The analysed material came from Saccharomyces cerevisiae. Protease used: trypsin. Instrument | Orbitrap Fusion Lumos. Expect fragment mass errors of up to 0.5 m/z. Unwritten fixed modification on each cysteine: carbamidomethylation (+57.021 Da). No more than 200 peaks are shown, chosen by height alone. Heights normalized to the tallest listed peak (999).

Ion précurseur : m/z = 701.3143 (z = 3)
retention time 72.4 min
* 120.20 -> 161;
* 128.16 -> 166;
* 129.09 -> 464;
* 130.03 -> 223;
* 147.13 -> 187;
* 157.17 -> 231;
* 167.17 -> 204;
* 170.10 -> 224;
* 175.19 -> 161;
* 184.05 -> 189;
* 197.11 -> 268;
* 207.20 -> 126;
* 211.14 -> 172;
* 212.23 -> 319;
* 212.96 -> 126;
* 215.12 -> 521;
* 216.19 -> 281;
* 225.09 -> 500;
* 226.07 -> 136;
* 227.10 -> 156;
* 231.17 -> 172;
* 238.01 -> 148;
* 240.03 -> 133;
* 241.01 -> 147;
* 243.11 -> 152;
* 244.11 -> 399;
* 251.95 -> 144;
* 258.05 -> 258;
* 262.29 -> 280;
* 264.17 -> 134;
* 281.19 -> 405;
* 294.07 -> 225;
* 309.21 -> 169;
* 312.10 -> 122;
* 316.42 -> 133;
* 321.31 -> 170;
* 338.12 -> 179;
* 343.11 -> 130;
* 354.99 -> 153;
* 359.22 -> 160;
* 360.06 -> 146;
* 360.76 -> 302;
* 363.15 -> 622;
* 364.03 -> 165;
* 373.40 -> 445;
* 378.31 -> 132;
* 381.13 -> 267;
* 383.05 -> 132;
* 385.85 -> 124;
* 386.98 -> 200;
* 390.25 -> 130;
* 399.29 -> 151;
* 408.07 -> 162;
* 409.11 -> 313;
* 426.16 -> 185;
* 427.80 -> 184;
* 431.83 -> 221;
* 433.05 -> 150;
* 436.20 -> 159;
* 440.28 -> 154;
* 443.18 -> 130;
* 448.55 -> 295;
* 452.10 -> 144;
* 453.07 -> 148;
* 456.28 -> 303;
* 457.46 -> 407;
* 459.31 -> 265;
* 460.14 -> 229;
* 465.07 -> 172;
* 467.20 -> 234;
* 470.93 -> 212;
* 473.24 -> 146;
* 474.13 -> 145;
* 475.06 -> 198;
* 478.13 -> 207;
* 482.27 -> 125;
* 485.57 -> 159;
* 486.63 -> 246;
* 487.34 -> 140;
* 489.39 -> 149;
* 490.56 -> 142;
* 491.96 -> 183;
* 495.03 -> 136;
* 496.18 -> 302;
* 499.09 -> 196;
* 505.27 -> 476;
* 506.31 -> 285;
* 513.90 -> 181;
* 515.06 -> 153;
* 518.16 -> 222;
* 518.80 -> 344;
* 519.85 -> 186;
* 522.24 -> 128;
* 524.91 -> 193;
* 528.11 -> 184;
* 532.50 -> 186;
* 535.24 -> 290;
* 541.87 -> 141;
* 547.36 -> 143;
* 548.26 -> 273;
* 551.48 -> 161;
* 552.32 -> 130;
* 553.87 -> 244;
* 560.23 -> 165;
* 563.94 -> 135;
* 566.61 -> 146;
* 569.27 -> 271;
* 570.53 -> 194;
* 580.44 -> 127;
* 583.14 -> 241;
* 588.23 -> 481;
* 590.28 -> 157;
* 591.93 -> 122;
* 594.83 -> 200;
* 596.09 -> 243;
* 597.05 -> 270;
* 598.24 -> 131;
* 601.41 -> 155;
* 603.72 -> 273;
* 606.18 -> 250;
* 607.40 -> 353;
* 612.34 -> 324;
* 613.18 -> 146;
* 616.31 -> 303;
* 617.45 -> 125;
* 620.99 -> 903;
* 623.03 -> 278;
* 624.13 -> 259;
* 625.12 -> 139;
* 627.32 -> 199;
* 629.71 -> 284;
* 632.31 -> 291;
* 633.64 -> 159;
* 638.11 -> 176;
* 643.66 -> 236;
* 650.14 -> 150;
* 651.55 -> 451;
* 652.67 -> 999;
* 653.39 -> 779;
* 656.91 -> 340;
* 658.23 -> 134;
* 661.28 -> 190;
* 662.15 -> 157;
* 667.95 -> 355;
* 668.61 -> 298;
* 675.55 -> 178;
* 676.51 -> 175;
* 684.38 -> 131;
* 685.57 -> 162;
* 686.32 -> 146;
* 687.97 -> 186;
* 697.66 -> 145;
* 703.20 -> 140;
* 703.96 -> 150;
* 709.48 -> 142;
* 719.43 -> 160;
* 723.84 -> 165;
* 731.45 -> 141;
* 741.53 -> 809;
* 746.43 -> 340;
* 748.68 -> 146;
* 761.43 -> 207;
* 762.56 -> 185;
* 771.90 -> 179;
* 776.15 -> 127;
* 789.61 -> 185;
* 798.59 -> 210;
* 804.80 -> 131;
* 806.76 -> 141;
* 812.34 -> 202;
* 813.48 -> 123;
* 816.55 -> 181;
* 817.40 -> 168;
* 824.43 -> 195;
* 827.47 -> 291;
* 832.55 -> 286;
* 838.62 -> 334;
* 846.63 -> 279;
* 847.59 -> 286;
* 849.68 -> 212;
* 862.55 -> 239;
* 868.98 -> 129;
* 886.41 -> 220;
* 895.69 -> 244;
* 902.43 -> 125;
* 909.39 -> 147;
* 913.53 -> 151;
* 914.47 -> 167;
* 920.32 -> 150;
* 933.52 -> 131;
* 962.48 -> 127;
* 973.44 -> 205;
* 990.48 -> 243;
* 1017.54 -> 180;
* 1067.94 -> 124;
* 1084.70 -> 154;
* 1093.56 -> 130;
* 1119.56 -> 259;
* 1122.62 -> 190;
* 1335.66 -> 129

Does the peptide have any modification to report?
Yes. Modification list: phosphorylation on S3.

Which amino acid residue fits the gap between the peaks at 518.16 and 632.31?
Observed difference: 114.15. Matching residue: asparagine (N). Residue mass: 114.04.

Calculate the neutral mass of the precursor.
That works out to 2100.921 Da: (m/z − 1.00728) × 3.

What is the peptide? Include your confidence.
ELS(+79.97)PNFSQEQTENKQDK [0.99]

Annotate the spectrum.
120.20 imm. F, 129.09 y1-H2O, 147.13 y1, 215.12 a2, 225.09 b2-H2O, 243.11 b2, 390.25 y3, 409.11 b4-H3PO4, 496.18 y8(2+), 518.16 y4, 560.23 y9(2+), 620.99 b10(2+) or y15(3+), 632.31 y5, 667.95 y11(2+), 741.53 y12(2+), 761.43 y6, 798.59 y13(2+), 862.55 y7, 990.48 y8, 1119.56 y9

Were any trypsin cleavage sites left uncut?
The count is 1, after K14.

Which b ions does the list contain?
b2.

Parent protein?
ULP1-interacting protein 4 (UIP4, Q08926), residues 183 to 199.